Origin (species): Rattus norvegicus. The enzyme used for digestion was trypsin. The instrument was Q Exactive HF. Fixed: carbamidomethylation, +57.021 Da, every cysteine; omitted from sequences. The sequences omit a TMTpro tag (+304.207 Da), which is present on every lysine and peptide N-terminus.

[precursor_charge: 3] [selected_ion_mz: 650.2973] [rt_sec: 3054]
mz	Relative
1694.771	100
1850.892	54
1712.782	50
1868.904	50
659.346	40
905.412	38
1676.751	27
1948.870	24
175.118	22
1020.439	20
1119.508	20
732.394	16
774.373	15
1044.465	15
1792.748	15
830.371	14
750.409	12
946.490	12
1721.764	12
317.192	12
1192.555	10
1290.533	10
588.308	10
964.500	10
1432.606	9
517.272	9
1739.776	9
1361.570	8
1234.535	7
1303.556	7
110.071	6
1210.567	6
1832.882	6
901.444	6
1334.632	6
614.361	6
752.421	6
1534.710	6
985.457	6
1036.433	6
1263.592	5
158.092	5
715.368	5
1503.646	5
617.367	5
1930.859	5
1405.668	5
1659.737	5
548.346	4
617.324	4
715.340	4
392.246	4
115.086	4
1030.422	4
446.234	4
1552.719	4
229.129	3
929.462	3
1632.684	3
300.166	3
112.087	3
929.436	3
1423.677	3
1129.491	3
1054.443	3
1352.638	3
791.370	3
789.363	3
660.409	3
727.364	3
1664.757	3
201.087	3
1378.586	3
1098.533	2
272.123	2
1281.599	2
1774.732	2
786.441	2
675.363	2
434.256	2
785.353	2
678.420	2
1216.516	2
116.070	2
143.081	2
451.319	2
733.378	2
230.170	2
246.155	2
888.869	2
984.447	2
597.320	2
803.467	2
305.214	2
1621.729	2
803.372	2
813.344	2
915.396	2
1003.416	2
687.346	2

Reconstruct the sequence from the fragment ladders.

Neutral precursor mass: 1947.870 Da, from m/z 650.2973 at charge 3+.

y-ion ladder, read starting at the C-terminus, from H2O plus a proton (19.018):
y1 175.118: +156.100 = R
y2 246.155: +71.037 = A
y3 317.192: +71.037 = A
y4 446.234: +129.042 = E
y5 517.272: +71.038 = A
y6 588.308: +71.036 = A
y7 659.346: +71.038 = A
y8 774.373: +115.027 = D
y9 905.412: +131.039 = M
y10 1020.439: +115.027 = D
y11 1119.508: +99.069 = V
y12 1234.535: +115.027 = D
What is left from the last y ion to MH+: 714.34 = an unresolved gap

b ions, from the N-terminus, starting at a proton (1.007):
b1 392.246: +391.239 = S with the terminal +304.21
b2 548.346: +156.100 = R
b3 715.340: +166.994 = S(+79.97)
b4 830.371: +115.031 = D
b5 929.436: +99.065 = V
b6 1044.465: +115.029 = D
b8 1290.533: +246.068 = a gap (could be D + M, in either order)
b9 1361.570: +71.037 = A
b10 1432.606: +71.036 = A
b11 1503.646: +71.040 = A
b12 1632.684: +129.038 = E
Between the last b ion and the whole peptide (MH+ - H2O): 298.18 = an unresolved gap

Calculated mass 1947.868 Da; matched peptide SRS[Phospho]DVDMDAAAEAAR.

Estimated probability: 99%
Peak annotations: {"Imm-R-NH3": 112.09, "int(AA-CO)": 115.09, "int(AA)": 143.08, "y1-NH3+": 158.09, "y1+": 175.12, "int(AE)": 201.09, "y2-NH3+": 229.13, "y2+": 246.16, "int(AAE)": 272.12, "y3-NH3+": 300.17, "intact tag": 305.21, "y3+": 317.19, "b1+": 392.25, "y4+": 446.23, "y5+": 517.27, "b2+": 548.35, "y6+": 588.31, "b3-H3PO4+": 617.37, "y7+": 659.35, "a3+": 687.35, "b3+": 715.34, "b4-H3PO4+": 732.39, "y8+": 774.37, "b13-H3PO4++": 803.37, "b4-NH3+": 813.34, "b4+": 830.37, "a5+": 901.44, "y9+": 905.41, "b5+": 929.44, "b6-H3PO4+": 946.49, "y10-NH3+": 1003.42, "y10+": 1020.44, "b6+": 1044.47, "y11+": 1119.51, "b8-H3PO4+": 1192.56, "y12-H2O+": 1216.52, "y12+": 1234.54, "b9-H3PO4+": 1263.59, "b8+": 1290.53, "y13-H3PO4+": 1303.56, "b10-H3PO4+": 1334.63, "b9+": 1361.57, "b11-H3PO4+": 1405.67, "b10+": 1432.61, "b11+": 1503.65, "b12-H3PO4+": 1534.71, "b12+": 1632.68, "precursor+": 1948.87}